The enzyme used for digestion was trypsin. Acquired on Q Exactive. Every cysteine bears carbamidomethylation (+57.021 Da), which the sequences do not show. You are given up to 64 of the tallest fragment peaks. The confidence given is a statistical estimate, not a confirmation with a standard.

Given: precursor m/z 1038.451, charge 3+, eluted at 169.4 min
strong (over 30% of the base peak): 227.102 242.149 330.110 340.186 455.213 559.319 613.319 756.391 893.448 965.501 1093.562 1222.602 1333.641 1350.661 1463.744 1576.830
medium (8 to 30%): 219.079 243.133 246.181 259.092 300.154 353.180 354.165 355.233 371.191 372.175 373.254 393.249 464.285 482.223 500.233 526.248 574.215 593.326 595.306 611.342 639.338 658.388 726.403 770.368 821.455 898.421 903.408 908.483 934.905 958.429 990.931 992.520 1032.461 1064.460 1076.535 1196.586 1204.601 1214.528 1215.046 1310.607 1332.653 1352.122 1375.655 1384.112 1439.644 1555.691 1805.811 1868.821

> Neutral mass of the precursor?
Taking the proton mass 1.00728 off the m/z and then multiplying by 3 gives 3112.331 Da.

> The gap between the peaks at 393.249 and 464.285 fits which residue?
They sit 71.036 apart, and that matches alanine (A) (residue mass 71.037).

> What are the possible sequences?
{"MSEPEIDALMQGQEDENGM[Oxidation]VHYEAFVK": "90%"}

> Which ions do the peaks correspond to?
y2+ +VK 246.181 | y3+ +F 393.249 | y4+ +A 464.285 | y5+ +E 593.326 | y6+ +Y 756.391 | y7+ +H 893.448 | y8+ +V 992.520 | y11+ +NGM[Oxidation] 1310.607 | y12+ +E 1439.644 | y16+ 1868.821 | y16++ 934.905 | y18++ +MQ 1064.460 | b2+ +MS 219.079 | b5+ +EPE 574.215 | y12-CH4SO+ 1375.655 | y18-CH4SO++ 1032.461 | b3-H2O+ 330.110
Probable second peptide in the scan: EELQLLQEQGSYVGEVVR, charge 2, m/z 1038.53; its peaks: b2+ 259.092 | b3+ 372.175 | y3+ 373.254 | b4+ 500.233 | y5+ 559.319 | b5+ 613.319 | y6+ 658.388 | b6+ 726.403 | y8+ 908.483 | y9+ 965.501 | y10+ 1093.562 | y11+ 1222.602 | y12+ 1350.661 | y13+ 1463.744 | y14+ 1576.830